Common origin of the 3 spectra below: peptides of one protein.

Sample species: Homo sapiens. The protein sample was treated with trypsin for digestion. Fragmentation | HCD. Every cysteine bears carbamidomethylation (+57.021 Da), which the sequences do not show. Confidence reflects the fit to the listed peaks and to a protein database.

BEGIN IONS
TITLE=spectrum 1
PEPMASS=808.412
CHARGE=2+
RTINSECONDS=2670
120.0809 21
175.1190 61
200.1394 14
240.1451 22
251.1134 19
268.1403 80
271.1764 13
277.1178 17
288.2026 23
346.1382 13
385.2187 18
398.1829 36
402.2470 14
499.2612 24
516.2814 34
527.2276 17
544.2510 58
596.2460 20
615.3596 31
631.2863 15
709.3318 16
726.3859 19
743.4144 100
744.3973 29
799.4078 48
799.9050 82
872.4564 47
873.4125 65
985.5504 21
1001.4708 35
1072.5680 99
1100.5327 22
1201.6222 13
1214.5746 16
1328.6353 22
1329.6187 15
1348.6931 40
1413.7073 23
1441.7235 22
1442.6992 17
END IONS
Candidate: [-17.0265]-QRFESIEQVNNLR (confident, 99%)
Marked peaks:
m/z 120.0809: immonium F
m/z 175.1190: y1
m/z 240.1451: a2
m/z 251.1134: b2-NH3
m/z 268.1403: b2
m/z 271.1764: y2-NH3
m/z 277.1178: internal FE
m/z 288.2026: y2
m/z 385.2187: y3-NH3
m/z 398.1829: b3-NH3
m/z 402.2470: y3
m/z 499.2612: y4-NH3
m/z 516.2814: y4
m/z 527.2276: b4-NH3
m/z 544.2510: b4
m/z 615.3596: y5
m/z 631.2863: b5
m/z 726.3859: y6-NH3
m/z 743.4144: y6
m/z 744.3973: y12-NH3^2
m/z 799.4078: precursor-H2O^2
m/z 799.9050: precursor-NH3^2
m/z 872.4564: y7
m/z 873.4125: b7
m/z 985.5504: y8
m/z 1001.4708: b8
m/z 1072.5680: y9
m/z 1100.5327: b9
m/z 1201.6222: y10
m/z 1214.5746: b10
m/z 1328.6353: b11
m/z 1348.6931: y11
m/z 1413.7073: a12
m/z 1441.7235: b12

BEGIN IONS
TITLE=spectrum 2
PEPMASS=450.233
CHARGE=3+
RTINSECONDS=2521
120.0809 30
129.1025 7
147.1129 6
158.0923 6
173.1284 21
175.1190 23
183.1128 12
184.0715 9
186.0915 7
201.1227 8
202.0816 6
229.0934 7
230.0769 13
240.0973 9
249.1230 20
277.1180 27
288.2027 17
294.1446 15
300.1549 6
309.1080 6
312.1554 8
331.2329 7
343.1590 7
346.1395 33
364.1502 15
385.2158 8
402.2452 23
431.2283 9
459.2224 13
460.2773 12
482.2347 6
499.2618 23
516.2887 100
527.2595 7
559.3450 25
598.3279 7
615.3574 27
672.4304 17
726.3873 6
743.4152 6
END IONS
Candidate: FESIEQVNNLR (confident, 99%)
Marked peaks:
m/z 120.0809: immonium F
m/z 158.0923: y1-NH3
m/z 173.1284: internal SI-CO
m/z 175.1190: y1
m/z 183.1128: internal SI-H2O
m/z 201.1227: internal SI
m/z 229.0934: internal NN
m/z 249.1230: a2
m/z 277.1180: b2
m/z 288.2027: y2
m/z 346.1395: b3-H2O
m/z 364.1502: b3
m/z 385.2158: y3-NH3
m/z 402.2452: y3
m/z 459.2224: b4-H2O
m/z 499.2618: y4-NH3
m/z 516.2887: y4
m/z 598.3279: y5-NH3
m/z 615.3574: y5
m/z 726.3873: y6-NH3
m/z 743.4152: y6

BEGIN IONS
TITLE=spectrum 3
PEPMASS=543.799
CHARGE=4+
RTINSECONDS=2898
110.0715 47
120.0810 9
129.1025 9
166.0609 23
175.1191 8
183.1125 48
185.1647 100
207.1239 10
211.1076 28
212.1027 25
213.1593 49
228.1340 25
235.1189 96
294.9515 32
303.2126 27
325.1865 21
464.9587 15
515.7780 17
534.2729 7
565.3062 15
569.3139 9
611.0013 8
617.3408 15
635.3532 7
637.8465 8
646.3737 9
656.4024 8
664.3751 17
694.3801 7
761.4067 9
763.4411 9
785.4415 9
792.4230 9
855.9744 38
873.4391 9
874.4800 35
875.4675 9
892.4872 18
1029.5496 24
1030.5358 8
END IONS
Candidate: LNPHPNILMLHEVVFDRK (confident, 99%)
Marked peaks:
m/z 110.0715: immonium H
m/z 120.0810: immonium F
m/z 129.1025: y1-H2O
m/z 207.1239: internal PH-CO
m/z 211.1076: b2-NH3
m/z 212.1027: internal NP
m/z 228.1340: b2
m/z 235.1189: internal PH
m/z 303.2126: y2
m/z 325.1865: b3
m/z 515.7780: b9^2
m/z 565.3062: y4
m/z 569.3139: internal PNILM
m/z 646.3737: y5-H2O
m/z 664.3751: y5
m/z 763.4411: y6
m/z 855.9744: y14^2
m/z 874.4800: y7-H2O
m/z 875.4675: y7-NH3
m/z 892.4872: y7
m/z 1029.5496: y8
m/z 1030.5358: b9

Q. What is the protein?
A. MAPK/MAK/MRK overlapping kinase (MOK, Q9UQ07).

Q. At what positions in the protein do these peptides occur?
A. QRFESIEQVNNLR (37-49), FESIEQVNNLR (39-49), LNPHPNILMLHEVVFDRK (57-74).

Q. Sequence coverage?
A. Residue count: 31 covered of 419 total (7%).